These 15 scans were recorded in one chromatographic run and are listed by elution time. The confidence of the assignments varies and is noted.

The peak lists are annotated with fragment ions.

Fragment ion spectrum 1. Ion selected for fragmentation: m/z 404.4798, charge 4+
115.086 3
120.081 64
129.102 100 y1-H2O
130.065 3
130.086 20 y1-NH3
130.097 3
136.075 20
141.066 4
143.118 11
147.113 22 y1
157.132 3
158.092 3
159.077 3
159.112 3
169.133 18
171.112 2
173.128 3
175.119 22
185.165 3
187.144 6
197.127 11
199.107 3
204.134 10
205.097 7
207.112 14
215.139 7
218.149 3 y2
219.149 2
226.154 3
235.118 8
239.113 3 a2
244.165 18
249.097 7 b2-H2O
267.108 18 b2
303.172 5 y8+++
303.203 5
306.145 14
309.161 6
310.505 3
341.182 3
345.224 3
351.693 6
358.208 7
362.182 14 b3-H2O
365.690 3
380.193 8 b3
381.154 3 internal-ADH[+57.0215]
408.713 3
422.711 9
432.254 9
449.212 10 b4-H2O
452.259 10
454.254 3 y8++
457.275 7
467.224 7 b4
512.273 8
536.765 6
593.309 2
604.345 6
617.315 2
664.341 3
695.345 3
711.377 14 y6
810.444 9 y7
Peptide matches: {"HELSLKPVADH[+57.0215]LAK": "uncertain, 50%", "HELSLKPVAD[+57.0215]HLAK": "outside chance, 25%"}
The site of the modification is ambiguous.

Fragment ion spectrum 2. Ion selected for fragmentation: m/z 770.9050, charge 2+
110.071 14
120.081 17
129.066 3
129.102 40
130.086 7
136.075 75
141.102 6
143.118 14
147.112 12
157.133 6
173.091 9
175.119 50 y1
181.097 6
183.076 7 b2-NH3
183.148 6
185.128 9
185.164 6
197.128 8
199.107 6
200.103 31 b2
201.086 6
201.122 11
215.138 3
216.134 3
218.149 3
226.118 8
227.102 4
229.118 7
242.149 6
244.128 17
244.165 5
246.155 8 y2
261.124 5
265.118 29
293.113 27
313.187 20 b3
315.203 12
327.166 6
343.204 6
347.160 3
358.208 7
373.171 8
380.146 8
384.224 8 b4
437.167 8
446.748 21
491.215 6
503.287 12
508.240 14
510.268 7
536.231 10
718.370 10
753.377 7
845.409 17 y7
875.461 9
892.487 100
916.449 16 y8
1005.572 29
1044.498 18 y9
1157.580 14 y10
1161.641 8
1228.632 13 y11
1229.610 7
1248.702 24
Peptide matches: {"AQLALQAGNE[+57.0215]ELAR": "outside chance, 35%", "AQLALQAGNEE[+57.0215]LAR": "outside chance, 35%"}
The site of the modification is ambiguous.

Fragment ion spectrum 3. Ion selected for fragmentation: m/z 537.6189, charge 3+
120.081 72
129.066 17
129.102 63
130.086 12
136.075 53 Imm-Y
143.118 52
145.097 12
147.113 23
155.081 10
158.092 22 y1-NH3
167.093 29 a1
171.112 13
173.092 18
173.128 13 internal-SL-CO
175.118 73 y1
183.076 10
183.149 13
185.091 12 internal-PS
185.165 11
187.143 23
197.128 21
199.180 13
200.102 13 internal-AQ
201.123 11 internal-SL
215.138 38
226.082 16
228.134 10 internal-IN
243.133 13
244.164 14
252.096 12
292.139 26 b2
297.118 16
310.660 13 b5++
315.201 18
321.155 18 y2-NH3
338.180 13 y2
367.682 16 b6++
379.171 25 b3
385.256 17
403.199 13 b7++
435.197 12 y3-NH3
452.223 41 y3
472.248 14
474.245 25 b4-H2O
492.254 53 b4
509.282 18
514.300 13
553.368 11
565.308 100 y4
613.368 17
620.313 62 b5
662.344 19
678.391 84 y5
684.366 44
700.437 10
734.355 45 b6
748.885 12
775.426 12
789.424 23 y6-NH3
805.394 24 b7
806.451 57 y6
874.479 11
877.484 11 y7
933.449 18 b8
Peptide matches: {"H[+57.0215]PSLQNAQIINYR": "uncertain, 60%", "[+57.0215]-HPSLQNAQIINYR": "outside chance, 10%"}
The site of the modification is ambiguous.

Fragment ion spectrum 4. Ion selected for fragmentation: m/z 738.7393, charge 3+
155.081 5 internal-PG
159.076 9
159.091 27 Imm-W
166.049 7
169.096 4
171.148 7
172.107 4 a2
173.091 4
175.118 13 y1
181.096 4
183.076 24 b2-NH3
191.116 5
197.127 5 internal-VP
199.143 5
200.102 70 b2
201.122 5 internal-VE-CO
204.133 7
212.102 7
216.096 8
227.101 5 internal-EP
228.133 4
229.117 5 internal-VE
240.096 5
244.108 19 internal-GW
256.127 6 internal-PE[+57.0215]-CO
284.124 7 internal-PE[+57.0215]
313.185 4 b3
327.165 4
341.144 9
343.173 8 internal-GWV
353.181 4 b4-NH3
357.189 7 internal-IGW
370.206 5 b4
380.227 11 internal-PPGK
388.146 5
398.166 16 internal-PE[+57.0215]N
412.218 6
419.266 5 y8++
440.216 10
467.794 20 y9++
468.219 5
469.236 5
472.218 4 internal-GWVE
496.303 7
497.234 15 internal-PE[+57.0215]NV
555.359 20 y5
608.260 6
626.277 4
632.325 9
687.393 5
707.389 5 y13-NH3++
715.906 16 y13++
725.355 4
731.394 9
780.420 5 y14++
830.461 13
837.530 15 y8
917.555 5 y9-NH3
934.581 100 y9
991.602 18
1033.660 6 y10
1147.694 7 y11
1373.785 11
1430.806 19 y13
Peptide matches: {"AQIGWVEPE[+57.0215]NVPPGKPGLLR": "favoured, 70%"}

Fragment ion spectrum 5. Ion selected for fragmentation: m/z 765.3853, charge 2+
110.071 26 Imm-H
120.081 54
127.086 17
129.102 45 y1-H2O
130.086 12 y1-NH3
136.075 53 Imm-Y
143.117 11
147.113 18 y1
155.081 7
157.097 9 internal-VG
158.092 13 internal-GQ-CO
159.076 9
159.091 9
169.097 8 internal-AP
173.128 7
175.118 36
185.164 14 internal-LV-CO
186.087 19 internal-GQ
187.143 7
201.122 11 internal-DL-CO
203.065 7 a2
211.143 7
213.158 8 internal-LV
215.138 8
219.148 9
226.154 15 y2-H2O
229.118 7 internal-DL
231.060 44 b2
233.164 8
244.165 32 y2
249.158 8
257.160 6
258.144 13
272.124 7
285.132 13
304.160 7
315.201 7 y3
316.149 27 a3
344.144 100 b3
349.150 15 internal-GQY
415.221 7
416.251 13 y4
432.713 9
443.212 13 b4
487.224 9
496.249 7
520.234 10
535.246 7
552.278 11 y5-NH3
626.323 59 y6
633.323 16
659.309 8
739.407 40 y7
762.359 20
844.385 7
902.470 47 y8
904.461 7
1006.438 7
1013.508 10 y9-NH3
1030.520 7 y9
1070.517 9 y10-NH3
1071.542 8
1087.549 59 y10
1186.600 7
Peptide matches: {"DDLVGQYIGH[+15.9949]TAPK": "favoured, 75%"}

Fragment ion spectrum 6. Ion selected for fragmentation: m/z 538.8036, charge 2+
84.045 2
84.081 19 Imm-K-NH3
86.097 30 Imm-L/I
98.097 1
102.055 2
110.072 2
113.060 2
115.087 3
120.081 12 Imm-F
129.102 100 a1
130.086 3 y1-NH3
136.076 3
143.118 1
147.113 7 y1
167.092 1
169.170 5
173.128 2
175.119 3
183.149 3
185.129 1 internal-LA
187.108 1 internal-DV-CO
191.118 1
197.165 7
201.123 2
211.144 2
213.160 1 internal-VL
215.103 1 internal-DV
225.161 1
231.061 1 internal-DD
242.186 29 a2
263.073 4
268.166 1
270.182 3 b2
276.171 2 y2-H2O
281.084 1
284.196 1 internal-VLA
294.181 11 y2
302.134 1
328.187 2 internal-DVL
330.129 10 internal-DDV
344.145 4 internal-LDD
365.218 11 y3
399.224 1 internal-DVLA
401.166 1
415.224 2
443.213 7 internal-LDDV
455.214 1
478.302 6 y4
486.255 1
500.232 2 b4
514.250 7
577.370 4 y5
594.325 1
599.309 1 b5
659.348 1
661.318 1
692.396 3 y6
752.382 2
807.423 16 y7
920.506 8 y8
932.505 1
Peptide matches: {"[+57.0215]-VLDDVLAFK": "probable, 90%"}
Formula: C50H81N11O15
Mass error: +1.2 ppm
Explained intensity: 81%
Cleavages seen: 8 of 8
Protein match: Uncharacterized protein (PTTT1_LOCUS14919, A0A8J9T9T7)
Organism: Phaeodactylum tricornutum

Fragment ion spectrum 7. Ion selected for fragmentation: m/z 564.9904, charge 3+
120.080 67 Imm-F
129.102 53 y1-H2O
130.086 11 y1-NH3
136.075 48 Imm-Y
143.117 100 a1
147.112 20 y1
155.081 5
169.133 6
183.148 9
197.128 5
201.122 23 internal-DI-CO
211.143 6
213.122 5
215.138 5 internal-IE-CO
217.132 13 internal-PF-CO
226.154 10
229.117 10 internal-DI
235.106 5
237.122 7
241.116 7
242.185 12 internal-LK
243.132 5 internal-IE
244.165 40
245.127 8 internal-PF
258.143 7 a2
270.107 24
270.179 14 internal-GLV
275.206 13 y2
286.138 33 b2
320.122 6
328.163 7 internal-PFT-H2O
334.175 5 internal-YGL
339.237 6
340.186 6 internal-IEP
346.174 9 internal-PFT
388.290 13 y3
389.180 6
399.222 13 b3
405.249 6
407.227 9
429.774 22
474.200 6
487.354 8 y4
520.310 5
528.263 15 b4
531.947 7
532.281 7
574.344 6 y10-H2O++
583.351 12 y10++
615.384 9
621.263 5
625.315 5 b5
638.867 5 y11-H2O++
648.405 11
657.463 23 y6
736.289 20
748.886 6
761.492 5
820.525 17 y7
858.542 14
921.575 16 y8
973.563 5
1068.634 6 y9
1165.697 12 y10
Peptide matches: {"[+57.0215]-LDIEPFTYGLVLKK": "favoured, 65%", "LD[+57.0215]IEPFTYGLVLKK": "outside chance, 10%"}
The site of the modification is ambiguous.

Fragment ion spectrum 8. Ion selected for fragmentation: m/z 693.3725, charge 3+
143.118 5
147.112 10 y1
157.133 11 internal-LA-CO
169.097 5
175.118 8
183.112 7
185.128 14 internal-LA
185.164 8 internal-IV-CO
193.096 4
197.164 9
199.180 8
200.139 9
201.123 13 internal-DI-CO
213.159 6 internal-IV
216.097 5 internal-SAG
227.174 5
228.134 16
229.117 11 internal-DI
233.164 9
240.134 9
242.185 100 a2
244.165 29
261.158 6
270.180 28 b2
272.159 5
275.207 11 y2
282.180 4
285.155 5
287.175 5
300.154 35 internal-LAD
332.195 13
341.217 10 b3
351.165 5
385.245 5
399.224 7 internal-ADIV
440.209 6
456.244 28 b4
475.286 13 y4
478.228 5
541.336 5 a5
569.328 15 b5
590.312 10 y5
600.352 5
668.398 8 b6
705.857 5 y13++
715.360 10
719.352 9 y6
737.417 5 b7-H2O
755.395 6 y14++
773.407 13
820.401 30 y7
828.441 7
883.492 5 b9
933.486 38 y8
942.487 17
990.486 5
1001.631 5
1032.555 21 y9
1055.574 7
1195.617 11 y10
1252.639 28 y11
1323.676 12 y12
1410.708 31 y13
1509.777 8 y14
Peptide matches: {"[+57.0215]-VLADIVSAGYVLTEDAEKK": "favoured, 70%"}

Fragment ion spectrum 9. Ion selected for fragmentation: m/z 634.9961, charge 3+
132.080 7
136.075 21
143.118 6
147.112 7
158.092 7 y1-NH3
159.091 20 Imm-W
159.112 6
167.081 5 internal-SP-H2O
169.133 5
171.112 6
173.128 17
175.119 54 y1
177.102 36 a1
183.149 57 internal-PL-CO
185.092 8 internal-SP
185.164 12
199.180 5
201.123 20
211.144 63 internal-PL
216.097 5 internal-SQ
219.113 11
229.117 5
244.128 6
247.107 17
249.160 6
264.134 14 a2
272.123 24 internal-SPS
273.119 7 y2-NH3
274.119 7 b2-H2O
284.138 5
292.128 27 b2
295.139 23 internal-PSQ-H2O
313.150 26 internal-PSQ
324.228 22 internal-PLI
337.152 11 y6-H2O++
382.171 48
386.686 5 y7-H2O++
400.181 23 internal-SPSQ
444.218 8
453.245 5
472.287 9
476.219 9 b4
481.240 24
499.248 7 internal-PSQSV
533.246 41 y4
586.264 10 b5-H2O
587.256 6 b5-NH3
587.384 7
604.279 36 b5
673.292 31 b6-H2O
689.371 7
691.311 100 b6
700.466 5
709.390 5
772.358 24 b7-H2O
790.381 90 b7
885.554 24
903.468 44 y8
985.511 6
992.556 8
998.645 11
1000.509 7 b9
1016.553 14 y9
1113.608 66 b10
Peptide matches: {"[+57.0215]-FSPSQSVPLIVSAGWDR": "favoured, 65%"}

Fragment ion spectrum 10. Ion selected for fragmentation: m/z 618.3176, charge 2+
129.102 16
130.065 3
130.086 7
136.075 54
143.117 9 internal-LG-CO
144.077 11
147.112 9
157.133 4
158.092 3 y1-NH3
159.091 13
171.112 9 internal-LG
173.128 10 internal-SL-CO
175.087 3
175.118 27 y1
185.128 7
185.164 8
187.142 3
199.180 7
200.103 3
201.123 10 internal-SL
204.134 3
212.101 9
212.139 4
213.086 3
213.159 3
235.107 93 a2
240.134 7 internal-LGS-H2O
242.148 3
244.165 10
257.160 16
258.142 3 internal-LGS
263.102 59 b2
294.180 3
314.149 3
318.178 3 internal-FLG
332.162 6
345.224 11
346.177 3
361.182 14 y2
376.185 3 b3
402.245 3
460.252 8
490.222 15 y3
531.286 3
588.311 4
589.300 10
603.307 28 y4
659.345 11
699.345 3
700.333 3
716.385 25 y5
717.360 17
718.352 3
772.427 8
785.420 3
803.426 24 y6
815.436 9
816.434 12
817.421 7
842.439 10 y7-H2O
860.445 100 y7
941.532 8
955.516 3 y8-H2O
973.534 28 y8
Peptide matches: {"DFLGSLLEE[+57.0215]R": "favoured, 75%"}

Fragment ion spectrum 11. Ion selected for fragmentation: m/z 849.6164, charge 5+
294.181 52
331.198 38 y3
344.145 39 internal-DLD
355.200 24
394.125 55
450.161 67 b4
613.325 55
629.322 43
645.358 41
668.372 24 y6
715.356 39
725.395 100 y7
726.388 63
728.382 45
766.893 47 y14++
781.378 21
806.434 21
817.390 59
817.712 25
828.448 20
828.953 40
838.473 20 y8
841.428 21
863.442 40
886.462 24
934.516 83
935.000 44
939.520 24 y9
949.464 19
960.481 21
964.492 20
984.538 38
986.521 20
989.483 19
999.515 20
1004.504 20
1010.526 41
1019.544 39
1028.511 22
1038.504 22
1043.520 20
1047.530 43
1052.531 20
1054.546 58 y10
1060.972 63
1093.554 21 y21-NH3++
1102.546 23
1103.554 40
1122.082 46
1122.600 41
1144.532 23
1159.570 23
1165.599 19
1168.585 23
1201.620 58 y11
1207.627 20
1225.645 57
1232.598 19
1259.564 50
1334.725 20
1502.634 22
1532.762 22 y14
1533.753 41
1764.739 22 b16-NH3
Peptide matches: {"[+57.0215]-GGYDLDVSELFDGNNKFIADKLAGDPAYFDTLGTVHSPK": "outside chance, 30%", "GGYD[+57.0215]LDVSELFDGNNKFIADKLAGDPAYFDTLGTVHSPK": "outside chance, 5%"}
The site of the modification is ambiguous.

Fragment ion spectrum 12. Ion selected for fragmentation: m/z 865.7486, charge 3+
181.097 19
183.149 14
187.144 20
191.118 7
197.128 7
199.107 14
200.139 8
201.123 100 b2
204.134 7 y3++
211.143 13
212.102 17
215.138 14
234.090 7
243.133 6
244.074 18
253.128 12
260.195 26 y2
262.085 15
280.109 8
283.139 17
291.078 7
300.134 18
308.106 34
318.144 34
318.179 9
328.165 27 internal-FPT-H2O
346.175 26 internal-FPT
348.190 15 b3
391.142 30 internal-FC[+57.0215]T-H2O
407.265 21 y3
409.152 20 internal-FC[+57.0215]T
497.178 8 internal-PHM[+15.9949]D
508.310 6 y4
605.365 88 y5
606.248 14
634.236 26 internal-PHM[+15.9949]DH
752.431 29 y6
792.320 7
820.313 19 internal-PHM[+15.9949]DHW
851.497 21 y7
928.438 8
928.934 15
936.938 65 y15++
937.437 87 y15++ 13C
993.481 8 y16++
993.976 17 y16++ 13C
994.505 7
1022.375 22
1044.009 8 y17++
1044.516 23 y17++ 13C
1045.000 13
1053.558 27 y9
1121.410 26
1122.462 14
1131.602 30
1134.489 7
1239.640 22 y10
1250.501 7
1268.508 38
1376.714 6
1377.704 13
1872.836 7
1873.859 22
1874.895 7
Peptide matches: {"TVFC[+57.0215]TIPHM[+15.9949]DHWSDVFPTFLK via the M+1 peak": "favoured, 65%", "TVFC[+57.0215]TIPH[+15.9949]MDHWSDVFPTFLK via the M+1 peak": "outside chance, 20%", "TVFC[+57.0215]TIPHMDH[+15.9949]WSDVFPTFLK via the M+1 peak": "outside chance, 10%"}
The site of the modification is ambiguous.
Protein match: NAD(P)-binding domain-containing protein (PTTT1_LOCUS31397, A0A8J9SAC1)
Organism: Phaeodactylum tricornutum

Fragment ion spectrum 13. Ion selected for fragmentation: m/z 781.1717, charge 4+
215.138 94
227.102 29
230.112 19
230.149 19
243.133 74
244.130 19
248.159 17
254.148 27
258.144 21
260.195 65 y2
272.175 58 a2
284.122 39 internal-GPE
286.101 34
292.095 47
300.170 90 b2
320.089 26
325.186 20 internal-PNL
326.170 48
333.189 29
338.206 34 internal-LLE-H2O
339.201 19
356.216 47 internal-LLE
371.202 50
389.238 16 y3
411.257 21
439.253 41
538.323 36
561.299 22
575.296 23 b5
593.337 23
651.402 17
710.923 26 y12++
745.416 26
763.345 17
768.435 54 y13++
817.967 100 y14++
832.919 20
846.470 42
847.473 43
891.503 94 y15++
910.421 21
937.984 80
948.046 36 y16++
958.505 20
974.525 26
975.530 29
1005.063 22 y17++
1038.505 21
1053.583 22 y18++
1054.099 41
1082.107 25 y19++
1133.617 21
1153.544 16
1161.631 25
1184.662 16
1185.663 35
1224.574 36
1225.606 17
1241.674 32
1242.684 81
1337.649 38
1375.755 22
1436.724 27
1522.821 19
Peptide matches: {"IWAFGPEGTGPNLFVDTTK[+42.0470]GVNYLLEIK": "outside chance, 35%"}

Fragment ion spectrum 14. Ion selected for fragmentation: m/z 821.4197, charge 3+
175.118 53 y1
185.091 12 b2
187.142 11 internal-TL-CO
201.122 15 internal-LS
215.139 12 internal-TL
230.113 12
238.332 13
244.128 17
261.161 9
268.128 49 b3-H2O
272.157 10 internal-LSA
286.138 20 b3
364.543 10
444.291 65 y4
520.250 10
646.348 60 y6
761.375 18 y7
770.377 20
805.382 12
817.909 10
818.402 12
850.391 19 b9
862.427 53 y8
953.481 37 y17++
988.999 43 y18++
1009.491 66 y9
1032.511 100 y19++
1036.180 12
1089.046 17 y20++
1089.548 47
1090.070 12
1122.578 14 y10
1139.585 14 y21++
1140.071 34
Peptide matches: {"SPTLSAGVDLLTYLFTDSDGLVR plus a sodium ion in place of a proton (+21.982 Da), site not determined": "probable, 90%"}
Protein match: Acetyl-coa carboxylase (ACC1, B7G7S4)
Organism: Phaeodactylum tricornutum

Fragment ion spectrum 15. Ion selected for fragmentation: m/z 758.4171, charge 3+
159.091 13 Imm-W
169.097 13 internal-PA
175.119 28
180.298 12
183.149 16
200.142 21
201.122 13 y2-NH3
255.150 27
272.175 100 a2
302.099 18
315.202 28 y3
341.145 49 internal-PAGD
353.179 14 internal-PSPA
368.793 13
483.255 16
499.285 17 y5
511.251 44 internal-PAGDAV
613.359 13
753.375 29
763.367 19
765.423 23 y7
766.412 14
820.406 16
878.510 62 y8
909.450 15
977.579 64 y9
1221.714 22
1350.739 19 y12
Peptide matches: {"WLPAGDAVLEMIVLH[+15.9949]LPSPAK": "uncertain, 40%"}

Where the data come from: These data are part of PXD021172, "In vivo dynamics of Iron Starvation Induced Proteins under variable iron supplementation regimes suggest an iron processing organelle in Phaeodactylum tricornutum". The biological source of the sample is Phaeodactylum tricornutum. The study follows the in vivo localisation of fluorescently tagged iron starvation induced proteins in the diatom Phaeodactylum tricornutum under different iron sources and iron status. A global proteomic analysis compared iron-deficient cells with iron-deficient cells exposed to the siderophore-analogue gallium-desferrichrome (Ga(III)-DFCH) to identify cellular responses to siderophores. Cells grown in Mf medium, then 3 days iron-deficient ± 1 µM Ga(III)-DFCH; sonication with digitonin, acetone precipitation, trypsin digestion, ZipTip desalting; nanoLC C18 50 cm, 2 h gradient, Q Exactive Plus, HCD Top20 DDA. Sample details: material: cells. Protein cleavage by trypsin. The instrument in this experiment was Q Exactive Plus.